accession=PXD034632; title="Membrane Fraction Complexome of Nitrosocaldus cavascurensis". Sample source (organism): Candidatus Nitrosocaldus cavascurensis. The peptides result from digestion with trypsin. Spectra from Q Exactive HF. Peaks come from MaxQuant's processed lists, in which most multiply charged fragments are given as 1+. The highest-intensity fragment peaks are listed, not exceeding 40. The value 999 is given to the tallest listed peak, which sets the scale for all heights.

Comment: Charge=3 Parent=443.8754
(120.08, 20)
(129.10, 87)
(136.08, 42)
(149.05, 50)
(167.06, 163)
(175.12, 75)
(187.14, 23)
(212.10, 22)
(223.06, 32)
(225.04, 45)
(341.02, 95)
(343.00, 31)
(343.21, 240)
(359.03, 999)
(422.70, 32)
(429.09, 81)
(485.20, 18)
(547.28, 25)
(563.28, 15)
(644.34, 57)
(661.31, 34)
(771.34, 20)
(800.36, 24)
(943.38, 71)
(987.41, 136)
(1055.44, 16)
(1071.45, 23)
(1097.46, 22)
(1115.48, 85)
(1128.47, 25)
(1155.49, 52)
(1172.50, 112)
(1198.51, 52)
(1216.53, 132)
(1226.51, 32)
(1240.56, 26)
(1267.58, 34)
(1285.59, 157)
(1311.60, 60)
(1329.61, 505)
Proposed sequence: LTFKENTDPAR with a calcium ion in place of two protons (+37.947 Da); the site is not settled
How sure: 0.90
Also possible: -
Protein match: Putative Surface associated S-layer protein (NCAV_0187, A0A2K5AP30); Protein positions: 390-400; Protein's organism: Candidatus Nitrosocaldus; Observed mass: 1328.604 Da
Explained peaks:
| m/z | ion |
|---|---|
| 1329.61 | prec+ |
| 343.21 | y3+ |
| 987.41 | b8+ |
| 1216.53 | y10+ |
| 1115.48 | y9+ |
| 175.12 | y1+ |
| 1198.51 | y10-H2O+ |
| 187.14 | a2+ |
| 1097.46 | y9-H2O+ |
| 771.34 | b6+ |
| 120.08 | Imm-F |
| 485.20 | b8-H2O++ |